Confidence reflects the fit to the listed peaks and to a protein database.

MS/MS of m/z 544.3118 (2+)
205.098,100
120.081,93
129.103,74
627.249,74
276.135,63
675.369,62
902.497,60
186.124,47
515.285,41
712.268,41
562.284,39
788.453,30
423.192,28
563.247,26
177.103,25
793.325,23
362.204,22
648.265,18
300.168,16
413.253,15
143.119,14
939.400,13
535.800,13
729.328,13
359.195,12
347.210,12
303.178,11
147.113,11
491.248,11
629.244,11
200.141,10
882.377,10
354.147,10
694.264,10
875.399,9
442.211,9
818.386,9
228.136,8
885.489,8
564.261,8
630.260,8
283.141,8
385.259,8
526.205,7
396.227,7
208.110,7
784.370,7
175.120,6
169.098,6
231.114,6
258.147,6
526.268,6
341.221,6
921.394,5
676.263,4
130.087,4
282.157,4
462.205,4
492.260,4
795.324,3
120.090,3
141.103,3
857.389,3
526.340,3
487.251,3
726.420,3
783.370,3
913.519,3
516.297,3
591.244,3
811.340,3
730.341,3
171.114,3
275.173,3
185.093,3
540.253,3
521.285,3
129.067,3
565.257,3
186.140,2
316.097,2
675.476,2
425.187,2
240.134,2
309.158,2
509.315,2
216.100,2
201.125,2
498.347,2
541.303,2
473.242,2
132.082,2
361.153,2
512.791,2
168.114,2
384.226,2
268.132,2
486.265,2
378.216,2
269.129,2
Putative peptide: GKNILAESQK - confident
Modified residues: none
Calculated monoisotopic mass: 1086.6033 Da
Mass error: +5.3 ppm
Matched intensity: 35%
Protein: Myosin light chain kinase 2, skeletal/cardiac muscle (MYLK2, Q9H1R3)
Location: 196-205
Organism: Homo sapiens
Neutral mass: 1086.609 Da
Stretches of unproven order: G1-K2
Fragment assignments: y1-H2O at 129.103 | y1-NH3 at 130.087 | y1 at 147.113 | b2-H2O at 168.114 | b2-NH3 at 169.098 | b2 at 186.124 | y2-NH3 at 258.147 | y2 at 275.173 | b3-H2O at 282.157 | b3-NH3 at 283.141 | b3 at 300.168 | int(NIL) at 341.221 | y3 at 362.204 | a4 at 385.259 | b4-NH3 at 396.227 | b4 at 413.253 | y4-H2O at 473.242 | y4 at 491.248 | b5-NH3 at 509.315 | b5 at 526.340 | prec-NH3^2+ at 535.800 | y5 at 562.284 | y6 at 675.369 | b7 at 726.420 | y7 at 788.453 | y8 at 902.497

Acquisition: Source organism: Homo sapiens. Fragmentation = HCD.